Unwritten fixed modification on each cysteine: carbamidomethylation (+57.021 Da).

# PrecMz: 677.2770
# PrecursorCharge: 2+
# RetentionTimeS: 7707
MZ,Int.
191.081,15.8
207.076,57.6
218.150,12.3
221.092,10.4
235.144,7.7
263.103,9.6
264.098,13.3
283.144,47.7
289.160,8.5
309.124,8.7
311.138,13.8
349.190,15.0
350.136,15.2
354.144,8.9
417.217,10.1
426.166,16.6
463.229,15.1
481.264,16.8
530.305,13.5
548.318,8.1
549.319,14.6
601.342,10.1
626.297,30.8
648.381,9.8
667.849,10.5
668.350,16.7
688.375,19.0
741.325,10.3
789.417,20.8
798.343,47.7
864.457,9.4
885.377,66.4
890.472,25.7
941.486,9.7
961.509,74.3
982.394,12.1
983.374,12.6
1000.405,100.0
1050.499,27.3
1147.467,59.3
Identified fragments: 218.150 [y2 +AK]; 349.190 [y3 +M]; 463.229 [y4 +N]; 626.297 [y5 +Y]; 741.325 [y6 +D]; 798.343 [y7 +G]; 885.377 [y8 +S]; 1000.405 [y9 +D]; 1147.467 [y10 +F]; 207.076 [b1 +(+43.01)-Y]; 354.144 [b2 +F]; 982.394 [y9-H2O]; 983.374 [y9-NH3]; 263.103 [internal-FD]; 350.136 [internal-FDS]
Ranking:
#1 (+43.01)-YFDSGDYNMAK, 99%
Molecular formula: C59H80N14O21S
Calculated monoisotopic mass: 1352.5343 Da
Error: +3.8 ppm
Explained intensity: 52%
Stretches of unproven order: A10-K11

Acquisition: Derived from Homo sapiens. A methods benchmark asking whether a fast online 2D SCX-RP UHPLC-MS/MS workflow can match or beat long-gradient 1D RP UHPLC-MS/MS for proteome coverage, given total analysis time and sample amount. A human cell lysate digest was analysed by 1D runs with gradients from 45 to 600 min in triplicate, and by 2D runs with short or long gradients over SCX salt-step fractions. Sample conditions: run type: fraction series; material: cell lysate tryptic digest; method: 2D SCX-RP UHPLC-MS/MS, long gradients; fraction: SCX flow-through. The digestion used trypsin. Which fragmentation method? HCD.